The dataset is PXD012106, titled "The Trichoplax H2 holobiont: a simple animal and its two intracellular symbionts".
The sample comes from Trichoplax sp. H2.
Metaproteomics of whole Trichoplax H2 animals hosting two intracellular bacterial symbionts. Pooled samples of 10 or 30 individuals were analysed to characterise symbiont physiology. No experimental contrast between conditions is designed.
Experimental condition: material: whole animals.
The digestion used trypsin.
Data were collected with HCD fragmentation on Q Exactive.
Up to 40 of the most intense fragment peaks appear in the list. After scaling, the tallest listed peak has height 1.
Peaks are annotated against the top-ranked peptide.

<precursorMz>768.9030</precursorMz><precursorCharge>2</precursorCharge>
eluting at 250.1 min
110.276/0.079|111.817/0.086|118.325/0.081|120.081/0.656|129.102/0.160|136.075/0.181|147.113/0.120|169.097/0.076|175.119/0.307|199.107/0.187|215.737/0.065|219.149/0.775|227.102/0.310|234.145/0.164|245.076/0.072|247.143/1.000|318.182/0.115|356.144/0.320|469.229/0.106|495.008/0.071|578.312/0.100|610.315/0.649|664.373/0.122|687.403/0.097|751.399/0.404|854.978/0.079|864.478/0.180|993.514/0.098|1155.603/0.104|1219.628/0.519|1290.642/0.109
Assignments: 120.081 imm. F, 129.102 y1-H2O+, 147.113 y1+, 169.097 internal AP, 199.107 internal PE-CO, 219.149 a2+, 227.102 internal PE, 234.145 y2+, 247.143 b2+, 318.182 b3+, 356.144 internal PEE, 469.229 internal PEEI, 578.312 y11-CH4SO++, 610.315 y11++, 664.373 y6+, 687.403 y7-CH4SO+, 751.399 y7+, 864.478 y8+, 993.514 y9+, 1219.628 y11+, 1290.642 y12+
Matches:
#1 VFAPEEISAM[+15.9949]VLSK 0.99
Formula: C69H113N15O22S
Precursor mass error: +0.6 ppm
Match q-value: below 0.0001
Precursor neutral mass: 1535.791 Da
Order taken from the database: V1-F2, P4-E5, A9-L12